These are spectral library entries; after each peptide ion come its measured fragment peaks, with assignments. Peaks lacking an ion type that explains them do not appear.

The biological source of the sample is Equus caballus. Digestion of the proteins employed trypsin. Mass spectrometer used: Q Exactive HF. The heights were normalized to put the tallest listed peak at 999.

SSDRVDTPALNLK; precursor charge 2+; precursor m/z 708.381
(130.087 548) "y1-NH3+"
(147.113 985) "y1+"
(169.098 100) "PA internal"
(200.140 169) "LN-CO internal"
(228.135 169) "LN internal"
(260.197 530) "y2+"
(357.213 199) "y3-NH3+"
(374.241 364) "y3+"
(446.199 156) "b4+"
(660.295 582) "b6+"
(761.341 505) "b7+"
(901.441 122) "a9+"
(929.433 999) "b9+"
(1014.523 574) "a10+"
(1042.522 700) "b10+"
(1128.573 109) "a11+"
(1156.568 678) "b11+"
(1241.646 199) "a12+"
(1269.654 133) "b12+"
Estimated confidence: 0.99

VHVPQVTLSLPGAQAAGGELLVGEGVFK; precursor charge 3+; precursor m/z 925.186
(130.087 183) "y1-NH3+"
(147.113 797) "y1+"
(197.129 751) "y3++"
(200.103 397) "AAG internal"
(226.119 942) "PGA internal"
(237.135 710) "b2+"
(268.166 175) "LPG internal"
(294.182 626) "y2+"
(325.188 574) "VPQ internal"
(336.204 965) "b3+"
(354.179 794) "PGAQ internal"
(425.214 185) "PGAQA internal"
(450.272 508) "y4+"
(636.336 999) "y6+"
(660.384 190) "b6+"
(735.407 537) "y7+"
(848.489 193) "y8+"
(943.537 478) "b9-H2O+"
(1056.619 539) "b10-H2O+"
(1074.630 388) "b10+"
(1147.636 176) "y11+"
(1154.651 425) "b11-NH3+"
(1204.657 574) "y12+"
(1275.695 510) "y13+"
Estimated confidence: 0.99